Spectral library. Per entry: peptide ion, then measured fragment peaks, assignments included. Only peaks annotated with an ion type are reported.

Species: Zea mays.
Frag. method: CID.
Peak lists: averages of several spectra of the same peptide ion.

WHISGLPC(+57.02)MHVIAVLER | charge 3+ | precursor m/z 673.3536
324.141/71 <b2+>
325.139/12 <b2+ iso1>
437.224/31 <b3+>
587.340/23 <y5+>
611.315/61 <y16+++>
662.841/52 <y11++>
667.337/26 <parent-H2O+++>
667.669/54 <parent-NH3+++>
694.361/15 <b6+>
700.426/50 <y6+>
791.404/64 <b7+>
799.494/21 <y7+>
847.946/100 <y15++>
936.556/14 <y8+>
Confidence in the match: 99%

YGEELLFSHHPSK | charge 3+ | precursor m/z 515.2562
316.108/19 <int(GEE)>
331.192/20 <y3+>
350.126/6 <b3+>
362.149/8 <int(SHH)>
429.190/11 <int(GEEL)>
468.248/16 <y4+>
476.747/12 <y8++>
509.219/8 <int(FSHH)>
533.284/15 <y9++>
564.256/9 <a5+>
592.250/9 <b5+>
597.806/20 <y10++>
605.307/12 <y5+>
653.324/13 <y11-H2O++>
662.331/17 <y11++>
681.833/18 <y12-H2O++>
690.839/100 <y12++>
839.403/57 <y7+>
952.489/25 <y8+>
1065.568/11 <y9+>
Confidence in the match: 99%

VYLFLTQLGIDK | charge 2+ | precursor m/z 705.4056
235.140/25 <a2+>
249.154/5 <int(YL-CO)>
263.134/40 <b2+>
277.149/9 <int(YL)>
375.218/5 <y3+>
376.216/34 <b3+>
399.217/5 <int(LGID)>
400.212/4 <int(TQLG)>
424.216/8 <int(YLF)>
432.238/22 <y4+>
495.288/9 <a4+>
517.789/5 <y9++>
523.283/14 <b4+>
537.300/8 <int(YLFL)>
545.321/27 <y5+>
574.333/5 <y10++>
574.833/6 <y10++ iso1>
608.370/5 <a5+>
636.365/7 <b5+>
655.372/4 <y6-H2O+>
656.354/9 <y6-NH3+>
673.376/30 <y6+>
737.413/6 <b6+>
774.426/95 <y7+>
847.457/3 <b7-H2O+>
869.497/6 <y8-H2O+>
887.508/100 <y8+>
1016.567/4 <y9-H2O+>
1017.555/6 <b9-H2O+>
1034.575/87 <y9+>
1147.657/50 <y10+>
1310.717/5 <y11+>
Confidence in the match: 99%